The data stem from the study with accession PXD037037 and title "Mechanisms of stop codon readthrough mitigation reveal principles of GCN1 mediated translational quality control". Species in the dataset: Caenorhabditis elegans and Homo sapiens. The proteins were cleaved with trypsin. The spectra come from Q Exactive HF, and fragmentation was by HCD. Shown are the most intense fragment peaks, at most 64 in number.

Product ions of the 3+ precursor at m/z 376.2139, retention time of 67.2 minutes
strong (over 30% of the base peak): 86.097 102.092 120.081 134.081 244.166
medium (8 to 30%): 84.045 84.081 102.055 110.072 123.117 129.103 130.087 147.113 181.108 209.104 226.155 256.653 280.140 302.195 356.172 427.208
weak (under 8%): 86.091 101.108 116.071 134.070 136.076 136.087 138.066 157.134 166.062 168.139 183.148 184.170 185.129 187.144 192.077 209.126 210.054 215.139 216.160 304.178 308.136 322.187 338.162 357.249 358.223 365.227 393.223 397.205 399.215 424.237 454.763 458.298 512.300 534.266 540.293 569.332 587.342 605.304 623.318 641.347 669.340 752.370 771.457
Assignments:
mz,ion
120.081,Imm-F
244.166,y2
86.097,Imm-L/I
209.104,internal AH
356.172,b3
110.072,Imm-H
129.103,y1-H2O
147.113,y1
226.155,y2-H2O
427.208,b4
84.081,Imm-K-NH3
102.055,Imm-E
280.140,internal AHA
181.108,internal AH-CO
84.045,Imm-E-H2O
130.087,y1-NH3
540.293,b5
187.144,internal TL-CO
357.249,y3
458.298,y4
101.108,Imm-K
669.340,b6
454.763,y8²⁺
587.342,y5
771.457,y7
752.370,b7-H2O
185.129,internal AL
157.134,internal AL-CO
399.215,a4
338.162,b3-H2O
322.187,internal HAL
215.139,internal TL
569.332,y5-H2O
512.300,a5
393.223,internal AHAL
Peptide: FAHALETLPK (confidence 99%)
Chemical formula: C53H83N13O14
Monoisotopic mass: 1125.6182 Da
Precursor mass error: +1.4 ppm
Matched intensity: 71%
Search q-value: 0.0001
Protein: T-complex protein 1 subunit theta (cct-8, Q9N358)
Observed mass: 1125.620 Da
Residues whose order the peaks leave open: F1-A2